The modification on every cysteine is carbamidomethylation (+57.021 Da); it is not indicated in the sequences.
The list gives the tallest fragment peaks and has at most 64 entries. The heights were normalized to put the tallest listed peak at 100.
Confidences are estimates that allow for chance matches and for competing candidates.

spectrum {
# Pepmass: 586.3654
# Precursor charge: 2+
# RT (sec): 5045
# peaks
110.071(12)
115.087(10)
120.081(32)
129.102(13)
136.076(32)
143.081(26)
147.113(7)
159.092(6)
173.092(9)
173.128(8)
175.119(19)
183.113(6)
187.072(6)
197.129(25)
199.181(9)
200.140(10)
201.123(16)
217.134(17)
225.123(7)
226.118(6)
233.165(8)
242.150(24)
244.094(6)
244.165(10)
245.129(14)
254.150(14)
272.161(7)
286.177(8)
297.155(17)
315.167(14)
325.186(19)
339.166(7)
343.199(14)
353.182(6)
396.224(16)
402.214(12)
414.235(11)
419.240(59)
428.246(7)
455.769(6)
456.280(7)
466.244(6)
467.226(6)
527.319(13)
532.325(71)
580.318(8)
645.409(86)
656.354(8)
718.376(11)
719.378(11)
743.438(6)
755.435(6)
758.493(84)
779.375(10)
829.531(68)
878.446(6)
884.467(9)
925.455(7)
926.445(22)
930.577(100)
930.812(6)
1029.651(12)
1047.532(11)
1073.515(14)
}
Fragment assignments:
175.119,y1 +R
419.240,y3 +PF
532.325,y4 +L
645.409,y5 +L
758.493,y6 +L
829.531,y7 +A
930.577,y8 +T
1029.651,y9 +V
143.081,b2 +AA
242.150,b3 +V
343.199,b4 +T
414.235,b5 +A
527.319,b6 +L
402.214,y3-NH3
325.186,b4-H2O
396.224,b5-H2O
115.087,a2
173.092,internal TA
173.128,internal VT-CO
183.113,internal VT-H2O
201.123,internal VT
217.134,internal PF-CO
245.129,internal PF
254.150,internal AVT-H2O
272.161,internal AVT
286.177,internal TAL
120.081,imm. F
Putative peptide: AAVTALLLPFR
Match confidence: 0.99
Calculated monoisotopic mass: 1170.7125 Da | Intensity explained: 68% | Backbone bonds with an ion: 8 of 10 | From protein: Valine--tRNA ligase (Vars1, Q9Z1Q9) | Protein positions: 163-173 | Peptide ends: one end was not made by the enzyme | Residues whose order the peaks leave open: P9-F10

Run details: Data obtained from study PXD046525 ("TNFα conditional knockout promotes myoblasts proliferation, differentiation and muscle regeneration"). Taxon: Mus musculus. Sample details: material: primary myoblasts; genotype: floxed control (Tnf flox); time: 2 days differentiation; extract: nuclear protein fraction. Enzyme: trypsin. Instrument: Orbitrap Exploris 480 (fragmentation by HCD).